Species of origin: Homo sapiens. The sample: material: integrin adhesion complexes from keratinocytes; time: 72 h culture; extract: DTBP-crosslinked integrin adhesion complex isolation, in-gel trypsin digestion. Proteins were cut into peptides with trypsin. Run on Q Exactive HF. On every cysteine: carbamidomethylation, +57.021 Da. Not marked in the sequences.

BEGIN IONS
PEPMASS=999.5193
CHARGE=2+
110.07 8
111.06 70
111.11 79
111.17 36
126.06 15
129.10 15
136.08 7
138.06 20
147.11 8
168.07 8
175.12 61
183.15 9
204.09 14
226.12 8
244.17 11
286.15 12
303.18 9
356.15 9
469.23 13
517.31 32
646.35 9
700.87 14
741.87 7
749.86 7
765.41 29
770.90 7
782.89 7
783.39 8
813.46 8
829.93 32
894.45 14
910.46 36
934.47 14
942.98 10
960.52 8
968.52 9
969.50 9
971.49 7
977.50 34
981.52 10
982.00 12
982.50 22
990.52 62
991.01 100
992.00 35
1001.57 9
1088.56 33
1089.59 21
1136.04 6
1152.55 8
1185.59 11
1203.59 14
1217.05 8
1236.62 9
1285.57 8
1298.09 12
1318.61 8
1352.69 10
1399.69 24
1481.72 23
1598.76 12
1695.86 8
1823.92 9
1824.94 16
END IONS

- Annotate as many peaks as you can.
  y1 +R (175.12) | y2 +Q (303.18) | y4 +TL (517.31) | y5 +E (646.35) | y8 +NTV (960.52) | y9 +Q (1088.56) | y10 +D (1203.59) | y13^2+ +LGR (765.41) | y14^2+ +E (829.93) | y15^2+ +E (894.45) | y16^2+ +P (942.98) | b4 (469.23) | b8 (910.46) | b10 +QN (1152.55) | b12 +TV (1352.69) | b13 +E (1481.72) | b15 +TL (1695.86) | b16 +Q (1823.92) | y2-NH3 (286.15) | y10-H2O (1185.59) | y12-NH3 (1399.69) | y16-NH3^2+ (934.47) | b14-H2O^2+ (782.89) | a2 (183.15) | p-H2O^2+ (990.52) | p-NH3^2+ (991.01) | int PEE (356.15) | b14-H2O^2+ isotope (783.39)

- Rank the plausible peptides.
  LPEELGRDQNTVETLQR [99%]

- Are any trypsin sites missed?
  Missed sites: 1, after R7.

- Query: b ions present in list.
  b4, b8, b10, b12, b13, b15 and b16.